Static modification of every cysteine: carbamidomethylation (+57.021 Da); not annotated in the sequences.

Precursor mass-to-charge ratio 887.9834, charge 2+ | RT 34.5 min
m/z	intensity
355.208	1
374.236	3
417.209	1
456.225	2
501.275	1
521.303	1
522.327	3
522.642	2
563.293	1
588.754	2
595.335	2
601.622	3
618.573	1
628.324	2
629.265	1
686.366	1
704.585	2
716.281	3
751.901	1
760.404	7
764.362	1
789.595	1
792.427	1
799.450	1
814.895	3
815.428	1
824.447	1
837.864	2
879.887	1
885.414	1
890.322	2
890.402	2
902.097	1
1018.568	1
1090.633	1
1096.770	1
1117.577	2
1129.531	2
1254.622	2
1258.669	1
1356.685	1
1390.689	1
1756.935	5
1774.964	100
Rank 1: GAKPFNAAQQQLFGAVK (good)
Mods: none; Chemical formula: C81H127N23O22; Monoisotopic mass: 1773.9526 Da; Precursor mass error: -0.2 ppm; Intensity explained: 6%; Backbone bonds with an ion: 5 of 16; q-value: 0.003; Source protein: Carboxypeptidase G2 (CCNA_01677, A0A0H3C8N3); Location: 313-329; Residues whose order the peaks leave open: G1-F5, N6-A7, Q9-L12, G14-K17
Explained peaks: 374.236 (y4) | 501.275 (b5) | 521.303 (y5) | 686.366 (b7) | 815.428 (y15-NH3^2) | 1018.568 (y9) | 1254.622 (b12)

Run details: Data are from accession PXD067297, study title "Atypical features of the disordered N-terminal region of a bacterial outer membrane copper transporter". The sample comes from Caulobacter vibrioides NA1000. Caulobacter vibrioides strains with mutated or truncated PcoB (outer membrane copper transporter) and PcoA were compared by proteomics of periplasmic/outer membrane fractions. The study asks how the PcoB N-terminal domain affects PcoA and PcoB abundance and stability. The sample: strain: NA1000; medium: PYE. Enzymatic digestion was performed using trypsin. Source instrument: timsTOF Pro.